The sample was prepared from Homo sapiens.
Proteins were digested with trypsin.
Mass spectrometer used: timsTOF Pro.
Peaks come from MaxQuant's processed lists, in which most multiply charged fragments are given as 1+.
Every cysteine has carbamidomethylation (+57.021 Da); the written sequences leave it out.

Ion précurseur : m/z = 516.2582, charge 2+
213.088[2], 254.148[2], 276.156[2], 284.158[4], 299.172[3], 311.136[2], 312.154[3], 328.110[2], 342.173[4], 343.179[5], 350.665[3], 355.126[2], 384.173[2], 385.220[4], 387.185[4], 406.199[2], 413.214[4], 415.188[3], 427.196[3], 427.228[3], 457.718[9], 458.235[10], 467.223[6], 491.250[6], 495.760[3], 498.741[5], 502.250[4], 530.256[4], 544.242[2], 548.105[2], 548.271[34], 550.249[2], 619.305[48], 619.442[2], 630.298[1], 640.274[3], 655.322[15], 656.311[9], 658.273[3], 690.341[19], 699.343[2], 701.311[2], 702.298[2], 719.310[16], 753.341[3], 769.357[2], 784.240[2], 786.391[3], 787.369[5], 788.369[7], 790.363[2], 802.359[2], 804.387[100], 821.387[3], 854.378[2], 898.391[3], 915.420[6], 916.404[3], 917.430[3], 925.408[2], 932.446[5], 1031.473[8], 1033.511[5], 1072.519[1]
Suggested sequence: VQNAAGSQEK (99%)
Modified residues: none
Theoretical neutral mass: 1030.5043 Da
Error: -2.4 ppm
Intensity explained: 60%
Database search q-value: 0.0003
Precursor neutral mass: 1030.502 Da
Specificity: one end was not made by the enzyme
Order not fixed by the main ion series: S7-Q8, E9-K10
Ions assigned: 276.156 is y2, 342.173 is b3, 385.220 is a4, 387.185 is y3-NH3, 413.214 is b4, 457.718 is y9-H2O 2+, 467.223 is b5-NH3, 491.250 is y4, 530.256 is y5-H2O, 548.271 is y5, 619.305 is y6, 690.341 is y7, 787.369 is y8-NH3, 804.387 is y8, 915.420 is y9-NH3, 932.446 is y9